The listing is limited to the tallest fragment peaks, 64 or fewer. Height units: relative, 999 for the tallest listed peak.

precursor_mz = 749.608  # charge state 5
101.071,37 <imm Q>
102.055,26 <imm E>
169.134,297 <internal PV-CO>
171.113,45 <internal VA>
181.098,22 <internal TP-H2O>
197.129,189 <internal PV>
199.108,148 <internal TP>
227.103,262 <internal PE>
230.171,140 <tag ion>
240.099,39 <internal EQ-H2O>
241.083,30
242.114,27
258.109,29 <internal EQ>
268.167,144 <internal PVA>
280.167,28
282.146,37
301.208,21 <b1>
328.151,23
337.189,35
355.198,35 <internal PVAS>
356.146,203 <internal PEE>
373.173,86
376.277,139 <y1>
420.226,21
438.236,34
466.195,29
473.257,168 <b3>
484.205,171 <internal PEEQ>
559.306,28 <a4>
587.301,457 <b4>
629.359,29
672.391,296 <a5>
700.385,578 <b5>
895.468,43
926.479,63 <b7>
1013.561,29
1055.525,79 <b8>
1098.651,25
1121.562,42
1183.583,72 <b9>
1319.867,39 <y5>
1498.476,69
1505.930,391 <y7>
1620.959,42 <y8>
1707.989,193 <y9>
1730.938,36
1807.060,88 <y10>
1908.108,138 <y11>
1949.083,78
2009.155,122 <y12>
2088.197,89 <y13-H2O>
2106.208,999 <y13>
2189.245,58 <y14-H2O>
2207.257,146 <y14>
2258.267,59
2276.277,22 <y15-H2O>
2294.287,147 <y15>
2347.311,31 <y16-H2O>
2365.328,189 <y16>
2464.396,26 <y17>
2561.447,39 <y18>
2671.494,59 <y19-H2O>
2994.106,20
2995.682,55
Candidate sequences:
- [TMT6plex]-AGDNIPEEQPVASTPTTVSDGENK[TMT6plex]K[TMT6plex]DK[TMT6plex] (prob. 0.99)
Chemical formula: C149[13C]16H271N37[15N]4O56
Explained intensity: 89%
Backbone bonds with an ion: 20 of 26
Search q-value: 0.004
Organism: Homo sapiens
Order not fixed by the main ion series: G2-D3, P6-E7, G21-E22, N23-D26

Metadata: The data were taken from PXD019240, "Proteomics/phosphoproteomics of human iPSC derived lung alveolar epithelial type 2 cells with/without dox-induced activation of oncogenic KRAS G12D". Sample from Homo sapiens. Conditions of this sample: strain: iPSC line with NKX2-1 GFP and SFTPC tdTomato reporters; material: iPSC-derived alveolar epithelial type 2 cells; genotype: doxycycline-inducible KRAS G12D in AAVS1; extract: whole proteome; tmt mix: doxycycline vs vehicle. Proteolysis: trypsin. Instrument = Q Exactive HF-X. The software merged each recognised isotope cluster into one peak at charge 1.